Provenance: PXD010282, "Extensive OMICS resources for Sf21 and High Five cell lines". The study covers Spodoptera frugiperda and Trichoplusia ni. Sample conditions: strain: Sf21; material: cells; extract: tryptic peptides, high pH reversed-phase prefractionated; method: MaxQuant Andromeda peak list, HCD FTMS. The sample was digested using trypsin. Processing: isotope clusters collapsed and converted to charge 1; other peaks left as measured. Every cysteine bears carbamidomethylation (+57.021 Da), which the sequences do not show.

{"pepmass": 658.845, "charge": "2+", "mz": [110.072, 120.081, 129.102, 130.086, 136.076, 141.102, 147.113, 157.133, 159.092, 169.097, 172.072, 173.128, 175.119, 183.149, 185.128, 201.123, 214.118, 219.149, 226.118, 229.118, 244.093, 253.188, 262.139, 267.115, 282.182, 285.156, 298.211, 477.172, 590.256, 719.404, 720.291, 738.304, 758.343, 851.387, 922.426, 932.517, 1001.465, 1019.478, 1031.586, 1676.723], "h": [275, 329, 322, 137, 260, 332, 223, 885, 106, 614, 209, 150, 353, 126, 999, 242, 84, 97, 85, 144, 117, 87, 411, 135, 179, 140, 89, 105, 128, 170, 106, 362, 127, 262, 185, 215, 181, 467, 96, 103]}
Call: ALLPAIGSNW[+31.9898]DK
Match confidence: 0.85
Alternatives: none of these (0.15)
Share of listed intensity explained: 62%; Backbone bonds with an ion: 7 of 11; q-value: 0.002; Observed mass: 1315.675 Da; Order taken from the database: A1-L2, G7-W10
Fragment assignments:
- 129.102: y1-H2O
- 130.086: y1-NH3
- 141.102: int(PA-CO)
- 147.113: y1
- 157.133: a2
- 159.092: immonium W
- 169.097: int(PA)
- 185.128: b2
- 262.139: y2
- 282.182: int(LPA)
- 298.211: b3
- 477.172: int(GSNW[+31.9898])
- 720.291: y6-H2O
- 738.304: y6
- 851.387: y7
- 922.426: y8
- 1001.465: y9-H2O
- 1019.478: y9